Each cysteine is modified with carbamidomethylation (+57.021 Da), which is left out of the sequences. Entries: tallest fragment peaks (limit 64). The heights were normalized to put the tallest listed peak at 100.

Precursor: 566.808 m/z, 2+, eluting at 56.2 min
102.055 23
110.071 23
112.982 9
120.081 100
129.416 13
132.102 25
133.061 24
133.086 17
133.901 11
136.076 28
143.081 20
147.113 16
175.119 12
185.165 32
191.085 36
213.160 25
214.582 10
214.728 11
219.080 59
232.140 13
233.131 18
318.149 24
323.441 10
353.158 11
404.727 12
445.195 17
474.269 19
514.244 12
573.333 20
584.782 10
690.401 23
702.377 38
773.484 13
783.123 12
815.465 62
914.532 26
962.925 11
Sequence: SMVLEVLEGR (99%)
Calculated mass: 1131.5958 Da; Share of listed intensity explained: 39%; Taxon: Mycobacterium tuberculosis; Residues the ladder does not order: S1-M2, L7-E8
Marked peaks: 102.055: imm(E) | 175.119: y1 | 191.085: a2 | 219.080: b2 | 232.140: y2 | 318.149: b3 | 474.269: y4 | 573.333: y5 | 702.377: y6 | 815.465: y7 | 914.532: y8

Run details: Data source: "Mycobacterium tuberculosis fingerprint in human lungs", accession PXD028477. The study's record names Homo sapiens and Mycobacterium tuberculosis H37Rv. Sample details: material: exhaled breath condensate; extract: total protein, trypsin digest. Enzyme used for proteolysis: trypsin. The instrument was Q Exactive HF-X.